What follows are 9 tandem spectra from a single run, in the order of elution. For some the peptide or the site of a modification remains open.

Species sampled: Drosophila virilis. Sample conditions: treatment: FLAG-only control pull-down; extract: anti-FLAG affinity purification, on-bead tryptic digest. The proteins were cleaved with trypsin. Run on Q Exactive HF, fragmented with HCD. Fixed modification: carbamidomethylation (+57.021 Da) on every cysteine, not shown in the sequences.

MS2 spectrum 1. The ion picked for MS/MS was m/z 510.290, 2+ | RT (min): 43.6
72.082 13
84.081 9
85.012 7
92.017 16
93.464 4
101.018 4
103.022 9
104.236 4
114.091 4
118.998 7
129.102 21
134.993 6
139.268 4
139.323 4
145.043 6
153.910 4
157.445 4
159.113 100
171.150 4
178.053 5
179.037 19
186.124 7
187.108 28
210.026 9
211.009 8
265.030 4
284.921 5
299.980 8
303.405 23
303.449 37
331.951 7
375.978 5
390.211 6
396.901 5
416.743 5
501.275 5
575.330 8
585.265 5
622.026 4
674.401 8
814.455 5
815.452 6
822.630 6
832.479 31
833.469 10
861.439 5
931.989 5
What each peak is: 390.211 [y3]; 575.330 [y5]; 674.401 [y6]; 832.479 [y8]; 416.743 [y8++]; 187.108 [b2]; 501.275 [b6]; 815.452 [b8]; 129.102 [y1-H2O]; 186.124 [y2-H2O]; 814.455 [y8-H2O]; 159.113 [a2]; 72.082 [immonium V]; 84.081 [immonium K-NH3]
Leading candidate: SVGTVGKWGK picked at isotope +1
How sure: almost certain, 99%
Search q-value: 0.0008

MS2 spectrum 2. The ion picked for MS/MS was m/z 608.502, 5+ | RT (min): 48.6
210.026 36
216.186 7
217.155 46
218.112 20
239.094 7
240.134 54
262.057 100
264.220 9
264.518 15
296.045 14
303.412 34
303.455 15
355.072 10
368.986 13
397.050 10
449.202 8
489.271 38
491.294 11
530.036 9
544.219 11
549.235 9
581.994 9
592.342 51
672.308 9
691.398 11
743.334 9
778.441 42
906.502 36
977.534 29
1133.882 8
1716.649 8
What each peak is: 491.294 [y4]; 592.342 [y5]; 691.398 [y6]; 778.441 [y7]; 906.502 [y8]; 977.534 [y9]; 489.271 [y9++]; 672.308 [b6]; 240.134 [b2-H2O]
Leading candidate: EKPSTEESTTDGKNAEQNIAQSVTSTKR picked at isotope +2
How sure: highly likely, 85%
Also possible: anything else (less likely, 15%)
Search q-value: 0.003

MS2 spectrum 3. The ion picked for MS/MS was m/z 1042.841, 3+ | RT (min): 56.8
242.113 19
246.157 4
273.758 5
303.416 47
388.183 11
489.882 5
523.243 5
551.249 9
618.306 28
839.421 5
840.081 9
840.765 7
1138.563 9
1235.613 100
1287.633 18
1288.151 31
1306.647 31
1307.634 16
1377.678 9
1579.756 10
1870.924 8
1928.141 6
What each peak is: 246.157 [y2]; 839.421 [y7]; 1138.563 [y10]; 1235.613 [y11]; 618.306 [y11++]; 1306.647 [y12]; 1377.678 [y13]; 1579.756 [y15]; 1870.924 [y17]; 1287.633 [y24++]; 388.183 [b4]; 551.249 [b5]; 242.113 [b3-H2O]
Leading candidate: STAQYPSTGTLFYQTTAAPPTTQHQAEAR picked at isotope +2
How sure: highly likely, 90%
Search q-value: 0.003

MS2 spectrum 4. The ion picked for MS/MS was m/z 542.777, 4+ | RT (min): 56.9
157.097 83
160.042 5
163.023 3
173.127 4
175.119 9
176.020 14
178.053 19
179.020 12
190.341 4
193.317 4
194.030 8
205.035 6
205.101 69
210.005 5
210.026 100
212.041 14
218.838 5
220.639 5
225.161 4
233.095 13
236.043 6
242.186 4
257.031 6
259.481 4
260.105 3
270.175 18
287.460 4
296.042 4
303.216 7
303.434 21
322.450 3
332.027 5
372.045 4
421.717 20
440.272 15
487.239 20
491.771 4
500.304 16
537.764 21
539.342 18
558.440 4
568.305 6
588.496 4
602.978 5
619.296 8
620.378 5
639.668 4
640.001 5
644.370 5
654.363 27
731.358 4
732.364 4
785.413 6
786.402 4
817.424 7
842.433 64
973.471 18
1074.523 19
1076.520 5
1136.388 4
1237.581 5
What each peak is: 175.119 [y1]; 303.216 [y2]; 440.272 [y3]; 220.639 [y3++]; 539.342 [y4]; 270.175 [y4++]; 654.363 [y5]; 785.413 [y6]; 842.433 [y7]; 421.717 [y7++]; 973.471 [y8]; 487.239 [y8++]; 1074.523 [y9]; 537.764 [y9++]; 1237.581 [y10]; 619.296 [y10++]; 602.978 [y15+++]; 233.095 [b2]; 817.424 [b7]; 731.358 [y12-NH3++]; 205.101 [a2]; 242.186 [int. LK]; 260.105 [int. MQ]
Leading candidate: TMQSLKQLYTMGMDVHKR picked at isotope +1
How sure: almost certain, 99%
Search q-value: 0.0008

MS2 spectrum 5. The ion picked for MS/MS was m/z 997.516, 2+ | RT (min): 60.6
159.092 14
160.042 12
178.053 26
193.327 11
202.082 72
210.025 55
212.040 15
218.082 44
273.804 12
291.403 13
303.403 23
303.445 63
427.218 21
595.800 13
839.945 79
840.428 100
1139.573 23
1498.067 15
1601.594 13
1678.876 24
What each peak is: 1139.573 [y11]; 1678.876 [y16]; 839.945 [y16++]; 202.082 [b2]; 427.218 [int. PLTD]
Leading candidate: SNIPLTDISHIEEVSGGPK picked at isotope +1
How sure: about even, 60%
Also possible: anything else (about even, 40%)

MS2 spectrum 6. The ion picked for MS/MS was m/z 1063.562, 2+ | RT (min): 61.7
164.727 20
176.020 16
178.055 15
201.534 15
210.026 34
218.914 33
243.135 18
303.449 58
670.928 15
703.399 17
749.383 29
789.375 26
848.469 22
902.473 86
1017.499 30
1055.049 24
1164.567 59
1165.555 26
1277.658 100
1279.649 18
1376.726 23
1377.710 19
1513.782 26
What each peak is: 902.473 [y8]; 1017.499 [y9]; 1164.567 [y10]; 1277.658 [y11]; 1376.726 [y12]; 1513.782 [y13]; 243.135 [b2]; 848.469 [b7]
Leading candidate: ELLQQHVIFDIGEQTQAR picked at isotope +1
How sure: highly likely, 90%
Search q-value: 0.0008

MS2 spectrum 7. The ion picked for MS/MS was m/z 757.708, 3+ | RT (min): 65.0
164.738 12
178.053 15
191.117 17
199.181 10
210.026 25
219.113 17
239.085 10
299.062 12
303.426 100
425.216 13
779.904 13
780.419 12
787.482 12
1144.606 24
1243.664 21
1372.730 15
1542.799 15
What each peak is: 787.482 [y7]; 1144.606 [y10]; 1243.664 [y11]; 1372.730 [y12]; 779.904 [y13++]; 219.113 [b2]; 191.117 [a2]
Leading candidate: FAFSCVWEVDNQANVLSKR picked at isotope +1
How sure: highly likely, 90%
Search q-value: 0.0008

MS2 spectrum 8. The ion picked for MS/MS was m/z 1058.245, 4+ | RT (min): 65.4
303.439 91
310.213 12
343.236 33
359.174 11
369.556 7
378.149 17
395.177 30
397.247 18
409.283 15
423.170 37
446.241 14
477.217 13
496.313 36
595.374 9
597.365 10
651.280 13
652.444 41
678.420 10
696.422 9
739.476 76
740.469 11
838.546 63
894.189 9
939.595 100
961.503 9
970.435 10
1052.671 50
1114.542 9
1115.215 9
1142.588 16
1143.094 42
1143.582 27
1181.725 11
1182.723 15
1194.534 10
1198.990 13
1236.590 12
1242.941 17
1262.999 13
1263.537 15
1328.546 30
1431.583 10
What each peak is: 343.236 [y3]; 652.444 [y6]; 739.476 [y7]; 838.546 [y8]; 939.595 [y9]; 1052.671 [y10]; 1181.725 [y11]; 423.170 [b4]; 651.280 [b6]; 395.177 [a4]; 310.213 [int. PVI]; 397.247 [int. SPVI]; 409.283 [int. PVIV]; 1182.723 [y11 M+1]
Leading candidate: GMAYVEYATAEDCESAMKHMDGGQIDGQEITVSPVIVPK picked at isotope +3
How sure: about even, 60%
Also possible: anything else (about even, 40%)

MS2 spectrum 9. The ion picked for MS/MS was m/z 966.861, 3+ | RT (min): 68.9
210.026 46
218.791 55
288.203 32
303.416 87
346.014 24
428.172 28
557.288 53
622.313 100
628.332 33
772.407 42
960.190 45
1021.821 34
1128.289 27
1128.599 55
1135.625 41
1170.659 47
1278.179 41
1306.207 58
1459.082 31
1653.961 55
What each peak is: 288.203 [y2]; 628.332 [y6]; 1653.961 [y16]; 1170.659 [y22++]; 557.288 [b4]; 1128.599 [b9]; 622.313 [b10++]; 960.190 [precursor-H2O+++]
Leading candidate: WRVDTNSRLDSVLLLSSVNLPGGELR picked at isotope +2
How sure: about even, 60%
Also possible: anything else (about even, 40%)